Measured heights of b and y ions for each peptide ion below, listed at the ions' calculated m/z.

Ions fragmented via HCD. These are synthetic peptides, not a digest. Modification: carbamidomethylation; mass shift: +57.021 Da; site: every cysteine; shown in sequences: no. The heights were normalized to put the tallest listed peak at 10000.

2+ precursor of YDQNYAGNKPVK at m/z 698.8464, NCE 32
MZ=713.43|INT=10000 = y7
MZ=343.23|INT=7002 = y3
MZ=642.39|INT=5801 = y6
MZ=876.49|INT=5601 = y8
MZ=990.54|INT=5200 = y9
MZ=147.11|INT=2800 = y1
MZ=279.10|INT=2800 = b2
MZ=407.16|INT=2500 = b3
MZ=617.31|INT=2500 = y11 2+
MZ=521.20|INT=2200 = b4
MZ=559.80|INT=2100 = y10 2+
MZ=471.33|INT=1700 = y4
MZ=684.26|INT=1200 = b5
MZ=1118.60|INT=1100 = y10
MZ=1233.62|INT=1000 = y11
MZ=246.18|INT=700 = y2
MZ=585.37|INT=700 = y5
MZ=495.77|INT=500 = y9 2+
MZ=438.75|INT=400 = y8 2+
MZ=755.30|INT=300 = b6
MZ=1250.58|INT=300 = b11
MZ=357.22|INT=200 = y7 2+
MZ=812.32|INT=100 = b7
MZ=1054.46|INT=100 = b9

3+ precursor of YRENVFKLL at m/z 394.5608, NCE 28
MZ=563.26|INT=10000 = b4
MZ=520.35|INT=3301 = y4
MZ=373.28|INT=2300 = y3
MZ=449.21|INT=1500 = b3
MZ=132.10|INT=1000 = y1
MZ=320.17|INT=900 = b2
MZ=662.33|INT=900 = b5
MZ=245.19|INT=800 = y2
MZ=809.39|INT=800 = b6
MZ=282.13|INT=500 = b4 2+
MZ=525.79|INT=500 = b8 2+
MZ=260.68|INT=300 = y4 2+
MZ=225.11|INT=200 = b3 2+
MZ=937.49|INT=200 = b7
MZ=310.21|INT=100 = y5 2+
MZ=509.81|INT=100 = y8 2+
MZ=619.42|INT=100 = y5

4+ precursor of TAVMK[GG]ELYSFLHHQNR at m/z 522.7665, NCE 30
MZ=601.30|INT=10000 = y9 2+
MZ=519.77|INT=7002 = y8 2+
MZ=606.30|INT=5200 = y13 3+
MZ=722.36|INT=5200 = y11 2+
MZ=173.09|INT=4700 = b2
MZ=639.32|INT=3899 = y14 3+
MZ=657.84|INT=3799 = y10 2+
MZ=843.43|INT=3201 = y12 2+
MZ=554.28|INT=2900 = y4
MZ=562.62|INT=2000 = y12 3+
MZ=691.34|INT=2000 = y5
MZ=346.17|INT=1500 = y5 2+
MZ=272.16|INT=1200 = b3
MZ=417.22|INT=1100 = y3
MZ=402.71|INT=1000 = y6 2+
MZ=476.25|INT=900 = y7 2+
MZ=908.95|INT=800 = y13 2+
MZ=277.64|INT=700 = y4 2+
MZ=645.34|INT=700 = b5
MZ=774.38|INT=700 = b6
MZ=600.63|INT=600 = b14 3+
MZ=231.12|INT=500 = y5 3+
MZ=175.12|INT=400 = y1
MZ=663.00|INT=400 = y15 3+
MZ=145.08|INT=300 = y2 2+
MZ=804.42|INT=300 = y6
MZ=887.47|INT=300 = b7
MZ=1038.52|INT=300 = y8
MZ=289.16|INT=200 = y2
MZ=346.85|INT=200 = y8 3+

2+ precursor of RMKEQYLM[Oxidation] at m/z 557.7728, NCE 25
MZ=166.05|INT=10000 = y1
MZ=475.25|INT=9702 = b7 2+
MZ=949.49|INT=9199 = b7
MZ=279.14|INT=5298 = y2
MZ=836.41|INT=5200 = b6
MZ=673.35|INT=3201 = b5
MZ=418.71|INT=2100 = b6 2+
MZ=545.29|INT=2000 = b4
MZ=442.20|INT=1400 = y3
MZ=416.24|INT=1300 = b3
MZ=288.15|INT=800 = b2
MZ=570.26|INT=500 = y4
MZ=699.30|INT=300 = y5
MZ=337.18|INT=200 = b5 2+
MZ=827.40|INT=200 = y6
MZ=958.44|INT=200 = y7

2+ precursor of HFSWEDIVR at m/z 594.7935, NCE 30
MZ=904.45|INT=10000 = y7
MZ=1051.52|INT=6299 = y8
MZ=285.13|INT=5801 = b2
MZ=387.27|INT=1500 = y3
MZ=817.42|INT=1500 = y6
MZ=175.12|INT=1000 = y1
MZ=502.30|INT=700 = y4
MZ=802.32|INT=600 = b6
MZ=631.34|INT=500 = y5
MZ=372.17|INT=400 = b3
MZ=915.40|INT=300 = b7
MZ=274.19|INT=200 = y2